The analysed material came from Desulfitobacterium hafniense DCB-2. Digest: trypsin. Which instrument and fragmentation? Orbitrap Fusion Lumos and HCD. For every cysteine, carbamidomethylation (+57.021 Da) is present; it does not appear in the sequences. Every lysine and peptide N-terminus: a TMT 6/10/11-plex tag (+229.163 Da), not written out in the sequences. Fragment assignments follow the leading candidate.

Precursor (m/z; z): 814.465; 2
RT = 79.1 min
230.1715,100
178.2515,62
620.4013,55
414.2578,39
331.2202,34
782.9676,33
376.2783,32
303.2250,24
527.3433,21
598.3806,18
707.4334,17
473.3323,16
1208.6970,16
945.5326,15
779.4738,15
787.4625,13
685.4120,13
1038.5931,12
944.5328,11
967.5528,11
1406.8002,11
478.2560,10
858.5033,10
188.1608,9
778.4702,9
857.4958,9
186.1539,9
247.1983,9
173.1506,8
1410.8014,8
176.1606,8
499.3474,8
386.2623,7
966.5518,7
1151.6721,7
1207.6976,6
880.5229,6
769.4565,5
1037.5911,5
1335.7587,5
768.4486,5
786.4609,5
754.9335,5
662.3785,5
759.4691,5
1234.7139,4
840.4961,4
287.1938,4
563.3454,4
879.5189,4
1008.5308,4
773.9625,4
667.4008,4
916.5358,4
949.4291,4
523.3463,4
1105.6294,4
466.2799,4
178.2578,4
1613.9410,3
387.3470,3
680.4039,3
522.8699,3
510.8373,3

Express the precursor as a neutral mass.
1626.915 Da, found by subtracting 1.00728 from the m/z and multiplying the difference by 2.

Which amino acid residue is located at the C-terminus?
Lysine, K.

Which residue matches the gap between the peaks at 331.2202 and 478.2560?
A difference of 147.0358 is observed; it matches methionine (M) with oxidation, residue mass 147.0354.

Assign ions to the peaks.
376.28 y(1)+
523.35 y(2)+
620.40 y(3)+
707.43 y(4)+
778.47 y(5)+
879.52 y(6)+
966.55 y(7)+
1037.59 y(8)+
331.22 b(1)+
478.26 b(2)+
662.38 b(4)+
1008.53 b(8)+
414.26 b(2)-CH4SO+
527.34 b(3)-CH4SO+
598.38 b(4)-CH4SO+
685.41 b(5)-CH4SO+
786.46 b(6)-CH4SO+
857.50 b(7)-CH4SO+
944.53 b(8)-CH4SO+
303.23 a(1)+
563.35 a(3)+
230.17 intact tag
858.50 b(7)-CH4SO+ isotope

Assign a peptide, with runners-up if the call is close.
TM[Oxidation]IASTASPFK, high

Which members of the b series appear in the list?
b1, b2, b4 and b8.

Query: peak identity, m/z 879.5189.
The peak at m/z 879.5189 belongs to y(6)+, i.e. the last 6 residues (TASPFK), charge 1+.

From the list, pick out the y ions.
y1, y2, y3, y4, y5, y6, y7 and y8.

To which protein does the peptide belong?
Threonine synthase (Dhaf_3053, B8G015), residues 416 to 426.